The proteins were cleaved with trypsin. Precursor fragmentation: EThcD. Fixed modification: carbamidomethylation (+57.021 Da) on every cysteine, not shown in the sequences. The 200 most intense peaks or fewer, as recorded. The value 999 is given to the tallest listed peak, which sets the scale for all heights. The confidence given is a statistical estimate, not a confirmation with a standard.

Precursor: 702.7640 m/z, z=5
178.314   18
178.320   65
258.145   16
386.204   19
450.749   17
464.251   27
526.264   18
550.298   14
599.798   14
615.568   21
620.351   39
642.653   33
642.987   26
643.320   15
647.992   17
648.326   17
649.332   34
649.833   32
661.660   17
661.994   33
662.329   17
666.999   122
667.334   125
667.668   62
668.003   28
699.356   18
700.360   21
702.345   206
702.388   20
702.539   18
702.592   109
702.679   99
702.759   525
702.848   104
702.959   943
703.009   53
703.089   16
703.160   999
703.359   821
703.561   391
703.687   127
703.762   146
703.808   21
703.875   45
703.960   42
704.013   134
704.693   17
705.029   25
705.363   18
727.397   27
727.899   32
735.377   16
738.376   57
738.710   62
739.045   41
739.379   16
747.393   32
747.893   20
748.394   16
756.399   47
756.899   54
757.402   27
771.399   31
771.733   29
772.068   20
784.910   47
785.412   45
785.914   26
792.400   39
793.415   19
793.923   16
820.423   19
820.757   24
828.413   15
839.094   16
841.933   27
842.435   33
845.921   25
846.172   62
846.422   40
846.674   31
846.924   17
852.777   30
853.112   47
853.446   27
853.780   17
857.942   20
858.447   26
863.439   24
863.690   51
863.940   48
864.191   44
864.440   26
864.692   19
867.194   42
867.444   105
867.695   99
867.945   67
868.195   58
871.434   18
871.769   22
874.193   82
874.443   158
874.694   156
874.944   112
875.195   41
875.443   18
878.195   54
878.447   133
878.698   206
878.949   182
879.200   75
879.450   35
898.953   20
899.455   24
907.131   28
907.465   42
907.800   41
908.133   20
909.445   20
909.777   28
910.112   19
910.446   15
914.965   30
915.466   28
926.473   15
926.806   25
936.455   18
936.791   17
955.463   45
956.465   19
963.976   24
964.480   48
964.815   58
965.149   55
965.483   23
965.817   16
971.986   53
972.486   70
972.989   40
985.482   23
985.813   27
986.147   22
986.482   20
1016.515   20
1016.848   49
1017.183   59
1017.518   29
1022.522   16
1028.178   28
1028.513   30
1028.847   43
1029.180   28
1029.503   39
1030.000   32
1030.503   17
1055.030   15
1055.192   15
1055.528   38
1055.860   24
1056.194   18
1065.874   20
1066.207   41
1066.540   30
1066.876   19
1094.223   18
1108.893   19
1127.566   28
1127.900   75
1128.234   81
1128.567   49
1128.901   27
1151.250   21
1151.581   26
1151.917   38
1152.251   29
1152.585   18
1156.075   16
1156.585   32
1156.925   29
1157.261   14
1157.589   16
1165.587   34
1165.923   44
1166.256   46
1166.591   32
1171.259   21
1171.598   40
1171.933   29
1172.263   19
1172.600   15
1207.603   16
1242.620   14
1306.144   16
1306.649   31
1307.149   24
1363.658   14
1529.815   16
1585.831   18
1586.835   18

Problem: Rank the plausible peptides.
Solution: LAFDRDGYLFVTLGENNDRPTAQDLDKLQGK (90%)

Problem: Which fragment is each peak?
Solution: 647.992 is y17+++, 666.999 is y18+++, 738.376 is y20+++, 771.399 is y21+++, 820.423 is y22+++, 450.749 is z8++, 550.298 is z10++, 727.397 is z13++, 841.933 is z15++, 898.953 is z16++, 642.653 is z17+++, 661.660 is z18+++, 699.356 is z19+++, 852.777 is z23+++, 907.131 is z24+++, 964.480 is z26+++, 1016.515 is z27+++, 526.264 is b9++, 599.798 is b10++, 649.332 is b11++, 756.399 is b13++, 784.910 is b14++, 464.251 is c4, 620.351 is c5, 735.377 is c6, 792.400 is c7, 955.463 is c8, 1585.831 is c14, 793.415 is c14++, 857.942 is c15++, 914.965 is c16++, 971.986 is c17++, 828.413 is c22+++, 1306.144 is c23++, 1363.658 is c24++, 909.445 is c24+++, 985.482 is c26+++, 1028.178 is c27+++, 1065.874 is c28+++, 1127.566 is c30+++, 747.393 is b13-H2O++, 702.759 is precursor^5, 878.195 is precursor++++, 642.987 is z17+++ isotope, 643.320 is z17+++ 2nd isotope, 648.326 is y17+++ isotope, 649.833 is b11++ isotope, 661.994 is z18+++ isotope, 662.329 is z18+++ 2nd isotope, 667.334 is y18+++ isotope, 667.668 is y18+++ 2nd isotope, 668.003 is y18+++ 3rd isotope, 702.959 is precursor^5 isotope, 703.160 is precursor^5 2nd isotope, 703.359 is precursor^5 3rd isotope, 727.899 is z13++ isotope, 738.710 is y20+++ isotope, 739.045 is y20+++ 2nd isotope, 739.379 is y20+++ 3rd isotope, 747.893 is b13-H2O++ isotope, 748.394 is b13-H2O++ 2nd isotope, 756.899 is b13++ isotope, 757.402 is b13++ 2nd isotope, 771.733 is y21+++ isotope, 772.068 is y21+++ 2nd isotope, 785.412 is b14++ isotope, 785.914 is b14++ 2nd isotope, 793.923 is c14++ isotope, 820.757 is y22+++ isotope, 842.435 is z15++ isotope, 853.112 is z23+++ isotope, 853.446 is z23+++ 2nd isotope, 853.780 is z23+++ 3rd isotope, 858.447 is c15++ isotope, 878.447 is precursor++++ isotope, 878.698 is precursor++++ 2nd isotope, 878.949 is precursor++++ 3rd isotope, 899.455 is z16++ isotope, 907.465 is z24+++ isotope, 907.800 is z24+++ 2nd isotope, 908.133 is z24+++ 3rd isotope, 909.777 is c24+++ isotope, 910.112 is c24+++ 2nd isotope, 910.446 is c24+++ 3rd isotope, 915.466 is c16++ isotope, 956.465 is c8 isotope, 964.815 is z26+++ isotope, 965.149 is z26+++ 2nd isotope, 965.483 is z26+++ 3rd isotope, 972.486 is c17++ isotope, 972.989 is c17++ 2nd isotope, 985.813 is c26+++ isotope, 986.147 is c26+++ 2nd isotope, 986.482 is c26+++ 3rd isotope, 1016.848 is z27+++ isotope, 1017.183 is z27+++ 2nd isotope, 1017.518 is z27+++ 3rd isotope, 1028.513 is c27+++ isotope, 1028.847 is c27+++ 2nd isotope, 1029.180 is c27+++ 3rd isotope, 1066.207 is c28+++ isotope, 1066.540 is c28+++ 2nd isotope, 1066.876 is c28+++ 3rd isotope, 1127.900 is c30+++ isotope, 1128.234 is c30+++ 2nd isotope, 1128.567 is c30+++ 3rd isotope, 1306.649 is c23++ isotope, 1307.149 is c23++ 2nd isotope, 1586.835 is c14 isotope

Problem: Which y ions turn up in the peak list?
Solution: y17, y18, y20, y21 and y22.

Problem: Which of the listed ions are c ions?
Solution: c4, c5, c6, c7, c8, c14, c15, c16, c17, c22, c23, c24, c26, c27, c28 and c30.